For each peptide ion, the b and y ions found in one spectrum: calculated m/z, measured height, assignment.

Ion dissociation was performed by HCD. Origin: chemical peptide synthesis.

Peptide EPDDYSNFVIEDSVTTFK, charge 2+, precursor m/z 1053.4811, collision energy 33
147.113 (rel. 27) y1
227.103 (rel. 5) b2
294.181 (rel. 33) y2
395.229 (rel. 39) y3
457.157 (rel. 7) b4
496.277 (rel. 77) y4
595.345 (rel. 17) y5
682.377 (rel. 47) y6
797.404 (rel. 32) y7
926.447 (rel. 73) y8
1039.531 (rel. 100) y9
1138.599 (rel. 62) y10
1285.667 (rel. 31) y11
1399.710 (rel. 23) y12
1486.742 (rel. 42) y13
1649.806 (rel. 7) y14
1764.833 (rel. 7) y15

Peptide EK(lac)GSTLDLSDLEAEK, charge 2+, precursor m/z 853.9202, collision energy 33
147.113 (rel. 58) y1
276.155 (rel. 36) y2
330.166 (rel. 42) b2
347.193 (rel. 40) y3
387.187 (rel. 30) b3
474.219 (rel. 11) b4
476.235 (rel. 16) y4
589.319 (rel. 32) y5
704.346 (rel. 29) y6
791.378 (rel. 47) y7
904.462 (rel. 42) y8
1019.489 (rel. 100) y9
1132.573 (rel. 56) y10
1233.621 (rel. 30) y11
1320.653 (rel. 24) y12
1377.674 (rel. 80) y13

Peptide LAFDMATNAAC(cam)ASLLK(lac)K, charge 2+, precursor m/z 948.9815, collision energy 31
147.113 (rel. 43) y1
185.128 (rel. 100) b2
347.229 (rel. 90) y2
447.224 (rel. 13) b4
460.313 (rel. 41) y3
573.397 (rel. 13) y4
578.264 (rel. 16) b5
649.301 (rel. 13) b6
660.429 (rel. 39) y5
725.873 (rel. 5) y13++
731.466 (rel. 29) y6
750.349 (rel. 4) b7
875.929 (rel. 4) b16++
1006.466 (rel. 1) b10
1550.734 (rel. 3) b15

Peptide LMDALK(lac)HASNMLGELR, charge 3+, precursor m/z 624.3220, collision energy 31
175.119 (rel. 32) y1
245.132 (rel. 34) b2
288.203 (rel. 40) y2
294.179 (rel. 1) y5++
359.699 (rel. 5) y6++
360.159 (rel. 19) b3
417.246 (rel. 7) y3
431.196 (rel. 9) b4
460.237 (rel. 1) y8++
474.267 (rel. 63) y4
476.750 (rel. 2) b8++
564.285 (rel. 43) y10++
587.351 (rel. 27) y5
642.807 (rel. 1) b11++
664.343 (rel. 47) y11++
718.392 (rel. 12) y6
720.885 (rel. 25) y12++
744.396 (rel. 1) b6
756.404 (rel. 20) y13++
813.917 (rel. 100) y14++
832.435 (rel. 19) y7
879.437 (rel. 44) y15++
881.455 (rel. 4) b7
919.467 (rel. 47) y8
952.492 (rel. 1) b8
990.504 (rel. 51) y9
1039.524 (rel. 1) b9
1127.563 (rel. 64) y10
1153.567 (rel. 7) b10
1284.608 (rel. 3) b11
1327.679 (rel. 11) y11
1440.763 (rel. 1) y12
1454.713 (rel. 1) b13

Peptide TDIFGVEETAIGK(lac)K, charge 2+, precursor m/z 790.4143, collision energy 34
147.113 (rel. 22) y1
217.082 (rel. 85) b2
330.166 (rel. 57) b3
347.229 (rel. 22) y2
404.250 (rel. 94) y3
477.234 (rel. 3) b4
517.334 (rel. 46) y4
534.256 (rel. 9) b5
588.372 (rel. 24) y5
633.324 (rel. 5) b6
689.419 (rel. 31) y6
762.367 (rel. 1) b7
818.462 (rel. 34) y7
947.504 (rel. 76) y8
1046.573 (rel. 22) y9
1103.594 (rel. 100) y10
1250.663 (rel. 51) y11
1363.747 (rel. 3) y12

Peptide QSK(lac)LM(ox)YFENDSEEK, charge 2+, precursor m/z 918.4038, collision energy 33
147.113 (rel. 89) y1
216.098 (rel. 22) b2
839.397 (rel. 100) b6
986.465 (rel. 73) b7
1115.508 (rel. 38) b8
1229.551 (rel. 82) b9

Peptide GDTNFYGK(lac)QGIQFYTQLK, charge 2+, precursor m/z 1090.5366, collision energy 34
147.113 (rel. 60) y1
173.056 (rel. 10) b2
260.197 (rel. 69) y2
274.103 (rel. 19) b3
388.146 (rel. 26) b4
388.255 (rel. 16) y3
489.303 (rel. 100) y4
535.215 (rel. 35) b5
652.366 (rel. 85) y5
799.435 (rel. 64) y6
927.493 (rel. 52) y7
955.416 (rel. 14) b8
1040.578 (rel. 27) y8
1097.599 (rel. 97) y9
1225.658 (rel. 40) y10
1425.774 (rel. 19) y11
1482.795 (rel. 84) y12
1645.858 (rel. 29) y13

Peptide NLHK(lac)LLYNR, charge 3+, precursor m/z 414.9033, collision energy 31
175.119 (rel. 84) y1
226.616 (rel. 5) y3++
228.134 (rel. 3) b2
283.158 (rel. 7) y4++
289.162 (rel. 29) y2
339.700 (rel. 1) y5++
365.193 (rel. 8) b3
439.758 (rel. 1) y6++
452.225 (rel. 100) y3
508.288 (rel. 12) y7++
564.830 (rel. 3) y8++
565.309 (rel. 65) y4
678.393 (rel. 25) y5
791.477 (rel. 3) b6
878.509 (rel. 7) y6

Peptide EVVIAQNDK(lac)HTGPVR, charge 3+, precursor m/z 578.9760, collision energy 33
175.119 (rel. 28) y1
229.118 (rel. 47) b2
274.187 (rel. 1) y2
328.187 (rel. 16) b3
333.688 (rel. 2) y6++
428.262 (rel. 29) y4
433.746 (rel. 9) y7++
441.271 (rel. 6) b4
491.259 (rel. 5) y8++
529.309 (rel. 35) y5
535.280 (rel. 6) b9++
548.281 (rel. 23) y9++
603.809 (rel. 46) b10++
612.310 (rel. 19) y10++
647.829 (rel. 100) y11++
666.368 (rel. 36) y6
704.371 (rel. 36) y12++
753.905 (rel. 16) y13++
754.409 (rel. 16) b7
866.484 (rel. 21) y7
981.511 (rel. 17) y8
1095.554 (rel. 40) y9
1223.613 (rel. 8) y10
1294.650 (rel. 14) y11

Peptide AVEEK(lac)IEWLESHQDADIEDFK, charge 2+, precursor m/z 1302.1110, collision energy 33
147.113 (rel. 40) y1
171.113 (rel. 48) b2
294.181 (rel. 100) y2
300.155 (rel. 27) b3
409.208 (rel. 42) y3
429.198 (rel. 29) b4
538.251 (rel. 24) y4
629.314 (rel. 93) b5
837.399 (rel. 25) y7
871.441 (rel. 28) b7
952.426 (rel. 23) y8
1217.543 (rel. 48) y10
1304.575 (rel. 31) y11
1433.618 (rel. 39) y12
1546.702 (rel. 46) y13
1732.781 (rel. 30) y14

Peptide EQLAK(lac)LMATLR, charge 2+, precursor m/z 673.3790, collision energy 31
175.119 (rel. 17) y1
258.108 (rel. 55) b2
288.203 (rel. 6) y2
371.193 (rel. 18) b3
389.251 (rel. 17) y3
442.230 (rel. 6) b4
452.768 (rel. 2) y7++
460.288 (rel. 29) y4
488.286 (rel. 2) y8++
544.828 (rel. 4) y9++
586.323 (rel. 1) b10++
591.328 (rel. 74) y5
642.346 (rel. 4) b5
704.412 (rel. 100) y6
755.430 (rel. 1) b6
904.528 (rel. 57) y7
957.507 (rel. 1) b8
975.566 (rel. 67) y8
1088.650 (rel. 52) y9
1216.708 (rel. 1) y10

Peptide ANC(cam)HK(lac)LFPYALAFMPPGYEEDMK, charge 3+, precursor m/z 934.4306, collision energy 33
147.113 (rel. 7) y1
186.087 (rel. 3) b2
278.153 (rel. 11) y2
484.705 (rel. 7) y8++
522.223 (rel. 5) y4
533.232 (rel. 17) y9++
651.265 (rel. 5) y5
871.350 (rel. 10) y7
968.403 (rel. 27) y8
1065.456 (rel. 100) y9
1196.496 (rel. 10) y10
1343.565 (rel. 4) y11
1414.602 (rel. 2) y12